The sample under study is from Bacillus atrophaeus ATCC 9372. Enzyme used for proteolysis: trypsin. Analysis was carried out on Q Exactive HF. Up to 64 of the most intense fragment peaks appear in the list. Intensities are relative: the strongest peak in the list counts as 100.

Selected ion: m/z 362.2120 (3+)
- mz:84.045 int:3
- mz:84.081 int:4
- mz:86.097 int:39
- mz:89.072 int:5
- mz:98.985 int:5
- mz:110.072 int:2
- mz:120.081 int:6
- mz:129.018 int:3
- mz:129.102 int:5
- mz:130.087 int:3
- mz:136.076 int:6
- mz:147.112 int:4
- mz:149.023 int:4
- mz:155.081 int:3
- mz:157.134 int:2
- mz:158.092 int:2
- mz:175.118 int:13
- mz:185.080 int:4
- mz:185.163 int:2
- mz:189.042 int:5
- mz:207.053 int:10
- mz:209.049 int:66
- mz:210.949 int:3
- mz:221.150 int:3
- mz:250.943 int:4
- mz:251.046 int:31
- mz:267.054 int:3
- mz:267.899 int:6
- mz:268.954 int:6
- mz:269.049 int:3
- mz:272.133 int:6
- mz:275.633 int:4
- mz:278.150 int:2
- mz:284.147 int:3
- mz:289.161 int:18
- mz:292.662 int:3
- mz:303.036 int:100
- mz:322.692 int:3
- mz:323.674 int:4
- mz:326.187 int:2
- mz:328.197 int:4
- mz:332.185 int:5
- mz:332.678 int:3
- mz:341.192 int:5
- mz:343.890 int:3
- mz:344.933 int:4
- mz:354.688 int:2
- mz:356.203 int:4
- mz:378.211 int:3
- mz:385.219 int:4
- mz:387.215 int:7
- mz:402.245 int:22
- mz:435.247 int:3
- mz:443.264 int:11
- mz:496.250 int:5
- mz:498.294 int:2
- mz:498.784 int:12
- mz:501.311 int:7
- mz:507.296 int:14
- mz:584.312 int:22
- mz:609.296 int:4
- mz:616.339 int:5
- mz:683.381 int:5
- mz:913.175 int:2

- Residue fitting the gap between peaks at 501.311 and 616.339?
  Difference 115.028, in line with aspartate (D) (residue mass 115.027).

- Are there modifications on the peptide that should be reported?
  No, none to report.

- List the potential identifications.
  AQRLDVINR
ID confidence: confident

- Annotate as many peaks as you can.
  84.045 is immonium Q-NH3, 86.097 is immonium L/I, 158.092 is y(1)-NH3, 175.118 is y(1), 272.133 is y(2)-NH3, 284.147 is b(5)-NH3^2, 289.161 is y(2), 292.662 is b(5)^2, 356.203 is b(3), 385.219 is y(3)-NH3, 402.245 is y(3), 443.264 is y(7)^2, 498.294 is y(8)-H2O^2, 498.784 is y(8)-NH3^2, 501.311 is y(4), 507.296 is y(8)^2, 584.312 is b(5), 616.339 is y(5), 683.381 is b(6)